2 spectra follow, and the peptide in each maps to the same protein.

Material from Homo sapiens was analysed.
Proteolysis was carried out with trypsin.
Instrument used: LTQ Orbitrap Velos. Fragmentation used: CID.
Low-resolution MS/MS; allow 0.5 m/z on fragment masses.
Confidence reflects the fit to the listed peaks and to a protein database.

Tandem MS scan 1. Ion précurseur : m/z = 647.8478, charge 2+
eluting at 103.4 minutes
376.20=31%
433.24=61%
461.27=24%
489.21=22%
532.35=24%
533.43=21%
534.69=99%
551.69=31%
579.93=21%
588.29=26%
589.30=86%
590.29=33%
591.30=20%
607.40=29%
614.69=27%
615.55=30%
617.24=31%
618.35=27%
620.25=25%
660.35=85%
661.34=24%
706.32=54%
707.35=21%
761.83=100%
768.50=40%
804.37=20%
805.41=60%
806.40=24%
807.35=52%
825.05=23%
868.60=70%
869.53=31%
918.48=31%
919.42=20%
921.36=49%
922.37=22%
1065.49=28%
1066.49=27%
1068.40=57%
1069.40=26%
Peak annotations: y3 +TFR(+10.01) at 433.24 | y4 +V at 532.35 | y5 +G at 589.30 | y6 +A at 660.35 | y7 +M(+15.99) at 807.35 | y8 +N at 921.36 | y8(2+) at 461.27 | y9 +F at 1068.40 | y9(2+) at 534.69 | b6 at 706.32 | b5-18 at 617.24 | y5+i at 590.29 | y6+i at 661.34 | b6+i at 707.35 | y8+i at 922.37 | y9+i at 1069.40
Plausible peptides:
#1 LLFNM(+15.99)AGVTFR(+10.01): 0.99

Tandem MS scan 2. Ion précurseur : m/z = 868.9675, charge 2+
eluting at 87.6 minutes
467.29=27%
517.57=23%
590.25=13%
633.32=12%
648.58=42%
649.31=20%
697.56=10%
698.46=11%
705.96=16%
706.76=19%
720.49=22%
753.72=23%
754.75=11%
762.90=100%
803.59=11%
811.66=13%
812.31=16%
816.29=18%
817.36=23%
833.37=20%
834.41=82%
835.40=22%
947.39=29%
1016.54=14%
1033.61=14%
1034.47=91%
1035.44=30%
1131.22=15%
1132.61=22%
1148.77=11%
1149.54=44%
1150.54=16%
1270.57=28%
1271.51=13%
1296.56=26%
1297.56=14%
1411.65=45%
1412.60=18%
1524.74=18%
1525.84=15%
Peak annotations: y4 at 467.29 | y5 +R(+10.01) at 633.32 | y6 +S at 720.49 | y7 +N at 834.41 | y8 +I at 947.39 | y9 +S at 1034.47 | y10 +D at 1149.54 | y11 +F at 1296.56 | y11(2+) at 648.58 | y12 +D at 1411.65 | y12(2+) at 706.76 | y13 +I at 1524.74 | y13(2+) at 762.90 | y14(2+) +V at 812.31 | b11 at 1270.57 | y7-17 at 817.36 | y9-18 at 1016.54 | y10-17 at 1132.61 | y7+i at 835.40 | y9+i at 1035.44 | y10+i at 1150.54 | b11+i at 1271.51 | y11+i at 1297.56 | y12+i at 1412.60 | y13+i at 1525.84
Plausible peptides:
#1 IVIDFDSINSR(+10.01)PSQK(+8.01): 0.99

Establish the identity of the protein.
Deoxycytidylate deaminase (DCTD, P32321).

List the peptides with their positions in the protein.
LLFNMAGVTFR (143-153), IVIDFDSINSRPSQK (162-176).

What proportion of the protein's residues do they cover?
The covered part amounts to 26 of 178 residues (15%).